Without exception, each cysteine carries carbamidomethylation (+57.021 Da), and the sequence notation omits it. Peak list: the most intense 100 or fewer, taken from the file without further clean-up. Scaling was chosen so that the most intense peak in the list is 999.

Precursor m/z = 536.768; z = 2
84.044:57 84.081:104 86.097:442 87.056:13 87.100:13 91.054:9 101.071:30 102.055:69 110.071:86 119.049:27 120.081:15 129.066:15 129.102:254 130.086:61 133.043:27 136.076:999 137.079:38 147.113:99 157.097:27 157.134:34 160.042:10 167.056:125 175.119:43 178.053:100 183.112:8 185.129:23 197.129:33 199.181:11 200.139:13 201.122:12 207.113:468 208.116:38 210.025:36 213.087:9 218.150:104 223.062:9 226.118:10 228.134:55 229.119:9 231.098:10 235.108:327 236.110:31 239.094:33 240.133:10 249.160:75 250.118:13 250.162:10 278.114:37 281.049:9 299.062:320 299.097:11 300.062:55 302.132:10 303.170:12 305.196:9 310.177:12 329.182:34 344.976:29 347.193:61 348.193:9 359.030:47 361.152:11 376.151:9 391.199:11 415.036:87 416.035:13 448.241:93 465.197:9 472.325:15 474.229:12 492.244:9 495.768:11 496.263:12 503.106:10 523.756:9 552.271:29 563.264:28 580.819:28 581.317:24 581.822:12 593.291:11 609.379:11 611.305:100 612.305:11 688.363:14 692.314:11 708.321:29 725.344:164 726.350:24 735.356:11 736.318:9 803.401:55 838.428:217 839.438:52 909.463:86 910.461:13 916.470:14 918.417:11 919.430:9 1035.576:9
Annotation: 147.113 y_1 +K, 218.150 y_2 +A, 347.193 y_3 +E, 448.241 y_4 +T, 611.305 y_5 +Y, 725.344 y_6 +N, 838.428 y_7 +L, 909.463 y_8 +A, 235.108 b_2 +YA, 129.102 y_1-H2O, 130.086 y_1-NH3, 200.139 y_2-H2O, 201.122 y_2-NH3, 329.182 y_3-H2O, 593.291 y_5-H2O, 207.113 a_2, 157.134 AL-CO internal, 185.129 AL internal, 213.087 TE-H2O internal, 228.134 LN internal, 231.098 TE internal, 250.118 NY-CO internal, 278.114 NY internal, 302.132 TEA internal, 391.199 LNY internal, 465.197 YTEA internal, 492.244 LNYT internal, 84.044 imm. E-H2O, 84.081 imm. K-NH3, 86.097 imm. L/I, 87.056 imm. N, 102.055 imm. E, 136.076 imm. Y, 87.100 imm. L/I M+1, 137.079 imm. Y M+1, 208.116 a_2 M+1, 236.110 b_2 M+1, 348.193 y_3 M+1, 612.305 y_5 M+1, 726.350 y_6 M+1, 839.438 y_7 M+1, 910.461 y_8 M+1
Best hit: YALNYTEAK
Assignment confidence: 99%
Modified residues: none
Chemical formula: C49H73N11O16
Calculated monoisotopic mass: 1071.5237 Da
Backbone bonds with an ion: 8 of 8
Protein's organism: Caenorhabditis elegans
Measured neutral mass: 1071.521 Da

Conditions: The biological source of the sample is Caenorhabditis elegans. Digestion protease: trypsin. Tandem mass spectra were obtained on Q Exactive HF by means of HCD fragmentation.